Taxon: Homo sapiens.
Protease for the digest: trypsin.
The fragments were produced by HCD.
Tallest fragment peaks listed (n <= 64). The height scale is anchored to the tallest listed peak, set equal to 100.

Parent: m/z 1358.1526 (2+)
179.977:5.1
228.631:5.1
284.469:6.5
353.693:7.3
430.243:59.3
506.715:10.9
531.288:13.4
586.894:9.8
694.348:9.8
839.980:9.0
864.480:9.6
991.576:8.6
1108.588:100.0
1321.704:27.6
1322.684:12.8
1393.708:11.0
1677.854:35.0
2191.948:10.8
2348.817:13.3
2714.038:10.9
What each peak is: {"y4": 430.24, "b6": 531.29, "y6": 694.35, "y8": 864.48, "y10": 1108.59, "y13": 1321.70, "y17": 1677.85}
Top hit: SVSSVAGM(+15.99)GMDPSTAGGVPFGLYTPASR (0.30); else SVSSVAGMGM(+15.99)DPSTAGGVPFGLYTPASR (0.30)
Measured neutral mass: 2714.291 Da